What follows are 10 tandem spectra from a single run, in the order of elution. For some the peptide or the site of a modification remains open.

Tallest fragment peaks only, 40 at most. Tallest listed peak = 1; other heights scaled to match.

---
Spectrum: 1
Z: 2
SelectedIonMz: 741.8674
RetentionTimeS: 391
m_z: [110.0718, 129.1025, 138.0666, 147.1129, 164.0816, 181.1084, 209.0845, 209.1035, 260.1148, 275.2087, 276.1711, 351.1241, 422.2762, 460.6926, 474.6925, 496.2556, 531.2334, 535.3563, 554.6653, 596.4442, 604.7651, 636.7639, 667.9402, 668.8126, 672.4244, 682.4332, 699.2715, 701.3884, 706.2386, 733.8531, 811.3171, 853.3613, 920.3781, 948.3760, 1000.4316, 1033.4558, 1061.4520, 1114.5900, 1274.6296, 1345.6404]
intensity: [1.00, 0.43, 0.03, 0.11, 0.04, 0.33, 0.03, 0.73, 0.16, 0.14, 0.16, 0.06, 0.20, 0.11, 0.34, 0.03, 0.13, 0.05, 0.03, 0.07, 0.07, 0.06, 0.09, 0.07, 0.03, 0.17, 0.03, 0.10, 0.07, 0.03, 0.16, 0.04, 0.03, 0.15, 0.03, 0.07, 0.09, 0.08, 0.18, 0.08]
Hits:
1. HAC[Carbamidomethyl]ANQEHIFKK, 99%
PTMs: carbamidomethylation on C3
Theoretical neutral mass: 1481.7198 Da
Error: +0.3 ppm
Bond coverage: 7 of 11
Species: Mus musculus
Identified fragments: imm H at 110.07; b(2) at 209.10; y(1)-H2O at 129.10; b(8)++ at 474.69; a(2) at 181.11; y(3) at 422.28; y(10) at 1274.63; internal FK at 276.17; b(7) at 811.32; b(8) at 948.38; y(2) at 275.21; b(9)++ at 531.23; y(1) at 147.11; b(9) at 1061.45; y(9) at 1114.59; b(11)++ at 668.81; b(10)++ at 604.77; b(3)-H2O at 351.12; y(4) at 535.36; a(8) at 920.38; y(5) at 672.42

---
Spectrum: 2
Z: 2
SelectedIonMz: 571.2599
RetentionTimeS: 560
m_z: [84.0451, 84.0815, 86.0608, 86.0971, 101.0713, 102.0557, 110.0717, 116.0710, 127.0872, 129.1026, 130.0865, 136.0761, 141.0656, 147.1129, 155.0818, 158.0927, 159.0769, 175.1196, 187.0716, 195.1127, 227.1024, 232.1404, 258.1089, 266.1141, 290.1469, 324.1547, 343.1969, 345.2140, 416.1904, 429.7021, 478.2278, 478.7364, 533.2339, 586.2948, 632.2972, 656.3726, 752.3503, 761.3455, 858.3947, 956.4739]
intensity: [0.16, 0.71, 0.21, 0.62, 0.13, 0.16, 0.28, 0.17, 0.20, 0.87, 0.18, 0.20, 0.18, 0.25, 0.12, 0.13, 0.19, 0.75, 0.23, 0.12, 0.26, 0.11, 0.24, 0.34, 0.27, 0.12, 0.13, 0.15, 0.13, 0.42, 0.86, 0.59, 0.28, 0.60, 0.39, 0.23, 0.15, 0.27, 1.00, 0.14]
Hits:
1. EGPPEVNEDR, 99%
PTMs: none
Theoretical neutral mass: 1140.5047 Da
Error: +0.5 ppm
Bond coverage: 7 of 9
Species: Mus musculus
Identified fragments: y(7) at 858.39; y(8)++ at 478.23; y(1) at 175.12; y(7)++ at 429.70; y(5) at 632.30; b(3)-H2O at 266.11; y(4) at 533.23; y(6) at 761.35; y(2) at 290.15; internal PE at 227.10; b(2) at 187.07; internal GP-CO at 127.09; a(2) at 159.08; imm E-H2O at 84.05; a(1) at 102.06; y(1)-NH3 at 158.09; internal PPE at 324.15; internal PP at 195.11; internal GP at 155.08

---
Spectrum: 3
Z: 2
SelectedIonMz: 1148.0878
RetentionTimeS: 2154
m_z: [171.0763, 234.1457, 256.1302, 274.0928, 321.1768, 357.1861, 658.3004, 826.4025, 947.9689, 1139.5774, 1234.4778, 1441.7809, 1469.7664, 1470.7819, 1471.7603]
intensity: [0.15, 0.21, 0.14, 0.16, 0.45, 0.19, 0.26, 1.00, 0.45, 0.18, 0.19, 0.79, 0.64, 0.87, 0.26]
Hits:
1. AERPQPYTLSVGGLPASSYSSK, 60%
Identified fragments: y(8) at 826.40; b(14) isotope at 1470.78; a(14) at 1441.78; b(14) at 1469.77; y(3) at 321.18; y(6) at 658.30; y(2) at 234.15; b(3) at 357.19; prec-NH3++ at 1139.58; internal PAS at 256.13

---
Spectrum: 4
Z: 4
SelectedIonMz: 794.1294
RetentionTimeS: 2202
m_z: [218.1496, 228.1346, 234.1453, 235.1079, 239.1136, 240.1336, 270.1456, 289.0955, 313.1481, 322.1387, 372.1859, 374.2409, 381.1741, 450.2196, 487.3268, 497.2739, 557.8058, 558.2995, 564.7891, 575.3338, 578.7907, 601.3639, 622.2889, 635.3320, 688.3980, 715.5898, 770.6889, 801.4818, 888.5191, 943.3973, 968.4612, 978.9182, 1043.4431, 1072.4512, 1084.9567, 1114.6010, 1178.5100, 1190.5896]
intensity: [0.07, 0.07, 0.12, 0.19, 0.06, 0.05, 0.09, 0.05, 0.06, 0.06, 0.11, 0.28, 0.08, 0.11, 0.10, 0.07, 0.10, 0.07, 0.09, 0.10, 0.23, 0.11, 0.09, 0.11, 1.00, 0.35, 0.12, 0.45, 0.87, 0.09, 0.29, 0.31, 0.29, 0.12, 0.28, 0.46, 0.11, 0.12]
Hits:
1. YASAC[Carbamidomethyl]QM[Oxidation]KYENHEGSLAETVSISNLGVAK, 90%
PTMs: carbamidomethylation on C5 and oxidation on M7
Theoretical neutral mass: 3172.4805 Da
Error: +2.5 ppm
Bond coverage: 12 of 28
Species: Mus musculus
Identified fragments: y(7) at 688.40; y(9) at 888.52; y(8) at 801.48; b(17)++ at 978.92; b(18)++ at 1043.44; b(19)-H2O++ at 1084.96; y(4) at 374.24; b(2) at 235.11; internal SNLG at 372.19; b(21)-NH3++ at 1178.51; y(6) at 601.36; y(5) at 487.33; b(16)++ at 943.40; internal NL at 228.13; y(2) at 218.15; b(3) at 322.14; internal C[Carbamidomethyl]Q at 289.10

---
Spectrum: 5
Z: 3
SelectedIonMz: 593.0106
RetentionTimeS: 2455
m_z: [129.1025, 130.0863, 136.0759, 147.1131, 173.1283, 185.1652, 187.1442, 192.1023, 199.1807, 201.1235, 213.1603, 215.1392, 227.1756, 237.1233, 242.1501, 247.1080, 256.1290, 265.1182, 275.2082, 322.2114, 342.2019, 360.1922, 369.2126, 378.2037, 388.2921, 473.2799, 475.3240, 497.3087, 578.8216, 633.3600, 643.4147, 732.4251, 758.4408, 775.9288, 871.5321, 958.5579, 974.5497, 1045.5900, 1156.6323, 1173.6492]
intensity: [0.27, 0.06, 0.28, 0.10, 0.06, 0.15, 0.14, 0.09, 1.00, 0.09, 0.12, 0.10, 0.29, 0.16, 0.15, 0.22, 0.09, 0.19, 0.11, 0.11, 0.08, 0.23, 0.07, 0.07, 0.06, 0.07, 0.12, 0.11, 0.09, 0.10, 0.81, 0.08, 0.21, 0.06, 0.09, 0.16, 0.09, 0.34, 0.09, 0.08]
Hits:
1. LIYTLQSSIDPASLKK, 99%
PTMs: none
Theoretical neutral mass: 1776.0033 Da
Error: +3.7 ppm
Bond coverage: 11 of 15
Species: Mus musculus
Identified fragments: a(2) at 199.18; y(6) at 643.41; y(10) at 1045.59; b(2) at 227.18; imm Y at 136.08; y(1)-H2O at 129.10; internal IYT-H2O at 360.19; internal YT-H2O at 247.11; y(7) at 758.44; internal YT at 265.12; y(9) at 958.56; internal YT-CO at 237.12; internal LQ at 242.15; internal TL-CO at 187.14; y(4) at 475.32; y(6)++ at 322.21; internal PASLK at 497.31; y(2) at 275.21; internal TL at 215.14; y(1) at 147.11; internal PAS at 256.13; y(11)-NH3 at 1156.63; y(8) at 871.53; internal SI at 201.12; y(11) at 1173.65; b(6) at 732.43; internal IYT at 378.20; b(4)-H2O at 473.28; internal PASL at 369.21; y(1)-NH3 at 130.09; internal SI-CO at 173.13; y(14)++ at 775.93; y(3) at 388.29

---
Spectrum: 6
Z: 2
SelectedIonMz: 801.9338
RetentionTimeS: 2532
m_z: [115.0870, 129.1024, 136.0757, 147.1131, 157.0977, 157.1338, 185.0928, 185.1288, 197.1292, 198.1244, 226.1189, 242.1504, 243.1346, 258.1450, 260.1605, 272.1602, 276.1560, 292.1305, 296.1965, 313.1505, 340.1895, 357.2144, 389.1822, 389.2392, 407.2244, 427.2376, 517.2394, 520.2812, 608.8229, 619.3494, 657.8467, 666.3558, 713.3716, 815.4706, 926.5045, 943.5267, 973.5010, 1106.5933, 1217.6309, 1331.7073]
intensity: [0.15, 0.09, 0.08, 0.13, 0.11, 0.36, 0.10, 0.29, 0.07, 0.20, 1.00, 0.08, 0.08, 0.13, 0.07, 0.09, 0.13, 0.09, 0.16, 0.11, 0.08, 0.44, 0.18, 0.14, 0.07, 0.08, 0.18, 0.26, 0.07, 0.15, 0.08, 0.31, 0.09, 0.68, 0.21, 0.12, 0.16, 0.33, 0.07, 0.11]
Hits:
1. AISPQYQPVVMLEK, 99%
PTMs: none
Theoretical neutral mass: 1601.8487 Da
Error: +2.7 ppm
Bond coverage: 10 of 13
Species: Mus musculus
Identified fragments: internal PQ at 226.12; y(7) at 815.47; a(2) at 157.13; y(9) at 1106.59; y(11)++ at 666.36; b(2) at 185.13; y(4) at 520.28; y(8)-NH3 at 926.50; internal PQ-CO at 198.12; internal PQY at 389.18; internal PQYQ at 517.24; internal PVV at 296.20; y(5) at 619.35; y(3) at 389.24; y(2) at 276.16; y(2)-H2O at 258.15; y(1) at 147.11; y(8) at 943.53; internal SPQ at 313.15; y(11) at 1331.71; internal SP-CO at 157.10; internal SP at 185.09; y(1)-H2O at 129.10; internal QY at 292.13; b(3) at 272.16; y(11)-NH3++ at 657.85; internal PVVM at 427.24; imm Y at 136.08; internal LE at 243.13; y(10)-NH3 at 1217.63; internal PV at 197.13; y(10)-H2O++ at 608.82

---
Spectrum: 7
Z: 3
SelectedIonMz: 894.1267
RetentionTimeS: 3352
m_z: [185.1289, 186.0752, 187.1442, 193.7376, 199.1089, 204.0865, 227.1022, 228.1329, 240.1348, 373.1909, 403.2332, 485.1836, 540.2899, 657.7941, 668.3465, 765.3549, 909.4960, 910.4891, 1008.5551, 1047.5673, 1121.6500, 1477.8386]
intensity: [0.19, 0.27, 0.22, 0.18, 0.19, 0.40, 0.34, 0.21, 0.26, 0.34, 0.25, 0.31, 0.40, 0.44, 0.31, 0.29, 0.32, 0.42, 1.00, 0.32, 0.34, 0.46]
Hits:
1. EKPEEESFVEPAWLVQLQHVER with an M+1 precursor, 90%
PTMs: none
Theoretical neutral mass: 2678.3340 Da
Bond coverage: 6 of 21
Identified fragments: y(8) at 1008.56; y(4) at 540.29; y(9) at 1121.65; y(7) at 909.50; y(5) at 668.35; b(2)-H2O at 240.13; y(3) at 403.23

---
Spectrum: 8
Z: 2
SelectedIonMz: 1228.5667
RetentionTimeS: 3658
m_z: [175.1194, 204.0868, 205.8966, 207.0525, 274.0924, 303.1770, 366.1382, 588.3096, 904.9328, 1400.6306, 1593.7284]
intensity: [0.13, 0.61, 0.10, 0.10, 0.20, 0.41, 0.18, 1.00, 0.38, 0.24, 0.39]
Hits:
1. DTIGFDTLGHC[Carbamidomethyl]FFLEDGVEQR, 60%
Identified fragments: y(5) at 588.31; y(2) at 303.18; y(13) at 1593.73; y(1) at 175.12

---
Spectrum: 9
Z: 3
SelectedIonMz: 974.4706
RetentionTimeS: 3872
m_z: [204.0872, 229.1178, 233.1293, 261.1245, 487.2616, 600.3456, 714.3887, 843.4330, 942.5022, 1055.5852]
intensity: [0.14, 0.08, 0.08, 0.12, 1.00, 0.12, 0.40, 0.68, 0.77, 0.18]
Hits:
1. VEDKKNEVC[Carbamidomethyl]M[Oxidation]STKPVFQPFSGQGHR, 60%
Identified fragments: b(8) at 942.50; b(7) at 843.43; b(6) at 714.39; b(5) at 600.35

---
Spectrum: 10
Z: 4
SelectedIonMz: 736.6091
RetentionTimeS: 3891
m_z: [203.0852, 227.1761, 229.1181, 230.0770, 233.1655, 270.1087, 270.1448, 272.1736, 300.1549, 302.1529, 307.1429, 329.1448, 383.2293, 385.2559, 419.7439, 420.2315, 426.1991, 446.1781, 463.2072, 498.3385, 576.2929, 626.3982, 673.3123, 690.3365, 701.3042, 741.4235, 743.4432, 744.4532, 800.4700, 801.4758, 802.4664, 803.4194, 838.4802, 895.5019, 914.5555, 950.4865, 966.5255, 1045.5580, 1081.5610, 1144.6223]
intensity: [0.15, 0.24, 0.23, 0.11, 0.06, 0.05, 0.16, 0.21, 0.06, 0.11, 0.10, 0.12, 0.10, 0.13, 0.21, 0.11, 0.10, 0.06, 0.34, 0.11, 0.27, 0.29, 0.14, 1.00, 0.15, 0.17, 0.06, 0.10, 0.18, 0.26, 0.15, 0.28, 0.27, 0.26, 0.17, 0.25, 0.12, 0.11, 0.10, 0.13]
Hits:
1. LLSSLTGSWDFVHEGNSYFINLC[Carbamidomethyl]QR, 90%
PTMs: carbamidomethylation on C23
Theoretical neutral mass: 2942.4021 Da
Error: +1.8 ppm
Bond coverage: 6 of 24
Species: Mus musculus
Identified fragments: y(5) at 690.34; y(3) at 463.21; y(6) at 803.42; y(4) at 576.29; y(7) at 950.49; b(2) at 227.18; y(5)-NH3 at 673.31; b(4)-H2O at 383.23; y(3)-NH3 at 446.18

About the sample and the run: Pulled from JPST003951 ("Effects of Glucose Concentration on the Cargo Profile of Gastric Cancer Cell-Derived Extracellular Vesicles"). Species of origin: Mus musculus. The sample: strain: GAN-KP gastric cancer cells; material: extracellular vesicles from conditioned medium. The proteins were cleaved with trypsin. The mass spectrometer used for acquisition was Q Exactive.